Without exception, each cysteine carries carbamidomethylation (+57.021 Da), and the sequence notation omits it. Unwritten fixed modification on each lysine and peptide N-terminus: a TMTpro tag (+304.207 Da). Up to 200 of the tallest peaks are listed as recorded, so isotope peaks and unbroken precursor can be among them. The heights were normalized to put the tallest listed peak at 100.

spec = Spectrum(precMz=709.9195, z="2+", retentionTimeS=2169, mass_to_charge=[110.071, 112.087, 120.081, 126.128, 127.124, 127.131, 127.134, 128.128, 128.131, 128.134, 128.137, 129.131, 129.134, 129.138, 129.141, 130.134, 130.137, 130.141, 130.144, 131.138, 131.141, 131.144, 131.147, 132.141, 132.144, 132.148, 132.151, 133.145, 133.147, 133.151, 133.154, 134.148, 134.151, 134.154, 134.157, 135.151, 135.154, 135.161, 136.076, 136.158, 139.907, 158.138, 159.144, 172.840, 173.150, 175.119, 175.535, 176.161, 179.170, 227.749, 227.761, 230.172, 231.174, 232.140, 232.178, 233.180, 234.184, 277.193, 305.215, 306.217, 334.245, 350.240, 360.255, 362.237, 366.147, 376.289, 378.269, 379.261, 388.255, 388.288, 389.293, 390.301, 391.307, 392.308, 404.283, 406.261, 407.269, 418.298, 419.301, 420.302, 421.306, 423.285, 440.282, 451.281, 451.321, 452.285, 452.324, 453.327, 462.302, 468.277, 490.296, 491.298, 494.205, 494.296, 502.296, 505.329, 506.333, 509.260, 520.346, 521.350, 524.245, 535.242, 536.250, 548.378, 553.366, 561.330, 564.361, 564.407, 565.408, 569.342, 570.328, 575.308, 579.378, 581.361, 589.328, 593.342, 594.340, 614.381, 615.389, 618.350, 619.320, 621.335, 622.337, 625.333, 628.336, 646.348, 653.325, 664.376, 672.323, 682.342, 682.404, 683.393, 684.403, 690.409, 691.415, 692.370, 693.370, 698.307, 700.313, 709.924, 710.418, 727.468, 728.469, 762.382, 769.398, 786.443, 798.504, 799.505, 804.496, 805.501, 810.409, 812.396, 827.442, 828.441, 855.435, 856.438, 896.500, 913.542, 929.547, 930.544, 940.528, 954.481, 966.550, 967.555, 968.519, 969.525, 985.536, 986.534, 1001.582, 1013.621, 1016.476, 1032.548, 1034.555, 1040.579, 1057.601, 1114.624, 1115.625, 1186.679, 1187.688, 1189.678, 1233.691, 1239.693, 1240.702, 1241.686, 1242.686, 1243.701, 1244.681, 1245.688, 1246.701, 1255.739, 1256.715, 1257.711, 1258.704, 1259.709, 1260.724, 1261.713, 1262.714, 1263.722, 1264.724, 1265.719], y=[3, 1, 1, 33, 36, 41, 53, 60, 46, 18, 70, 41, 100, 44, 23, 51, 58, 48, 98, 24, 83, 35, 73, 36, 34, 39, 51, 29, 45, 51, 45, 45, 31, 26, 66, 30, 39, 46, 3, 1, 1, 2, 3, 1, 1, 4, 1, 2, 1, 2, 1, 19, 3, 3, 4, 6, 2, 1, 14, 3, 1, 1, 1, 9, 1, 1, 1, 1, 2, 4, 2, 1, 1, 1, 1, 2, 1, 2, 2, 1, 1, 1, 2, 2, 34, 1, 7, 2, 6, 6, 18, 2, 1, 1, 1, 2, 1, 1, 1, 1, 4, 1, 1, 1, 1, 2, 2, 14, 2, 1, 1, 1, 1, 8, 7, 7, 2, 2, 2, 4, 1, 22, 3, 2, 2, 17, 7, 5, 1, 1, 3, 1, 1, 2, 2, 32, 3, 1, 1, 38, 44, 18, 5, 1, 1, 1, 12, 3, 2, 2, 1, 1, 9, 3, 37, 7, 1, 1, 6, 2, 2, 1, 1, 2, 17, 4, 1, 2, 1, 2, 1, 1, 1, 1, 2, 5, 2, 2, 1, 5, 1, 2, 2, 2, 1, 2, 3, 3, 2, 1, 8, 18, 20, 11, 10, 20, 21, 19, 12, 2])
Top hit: GQMAYIK
Reliability: very high
Runners-up: none in contention
Monoisotopic mass: 1417.8249 Da; Mass error: -0.3 ppm; Intensity explained: 82%; Bonds covered: 6 of 6; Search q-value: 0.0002; Species: Homo sapiens; Residues whose order the peaks leave open: none
Peak identities:
ion	m/z
tag reporter	129.134
tag reporter	130.144
tag reporter	131.141
tag reporter	131.147
tag reporter	128.137
tag reporter	134.157
tag reporter	128.128
tag reporter	130.137
tag reporter	127.134
tag reporter	130.134
tag reporter	133.151
tag reporter	132.151
tag reporter	130.141
tag reporter	135.161
tag reporter	128.131
tag reporter	133.147
tag reporter	133.154
tag reporter	134.148
tag reporter	129.138
tag reporter	127.131
tag reporter	129.131
tag reporter	132.148
tag reporter	135.154
parent²⁺	709.924
b5	855.435
tag reporter	132.141
tag reporter	127.124
tag reporter	131.144
y1	451.321
tag reporter	132.144
tag reporter	126.128
b4	692.370
tag reporter	134.151
tag reporter	135.151
tag reporter	133.145
tag reporter	134.154
tag reporter	131.138
tag reporter	129.141
b3	621.335
b2	490.296
y3	727.468
tag reporter	128.134
b6	968.519
intact tag	305.215
y2	564.407
y4	798.504
b1	362.237
a5	827.442
b5 13C	856.438
y1 13C	452.324
a3	593.342
a2	462.302
y5	929.547
a4	664.376
y3 13C	728.469
b6 13C	969.525
b4 13C	693.370
immonium Y	136.076
y4 13C	799.505
a5 13C	828.441
b3 13C	622.337
intact tag 13C	306.217
a6	940.528
y6	1057.601
y1 13C2	453.327
y2 13C	565.408
y5 13C	930.544
a3 13C	594.340
b2 13C	491.298
internal MAY	366.147
a1	334.245
tag reporter 13C	136.158
y6-NH3	1040.579
internal QMAY	494.205

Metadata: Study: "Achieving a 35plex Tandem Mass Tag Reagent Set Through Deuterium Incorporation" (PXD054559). Sample: Homo sapiens. Enzymatic digestion was performed using trypsin. The fragments were produced by HCD.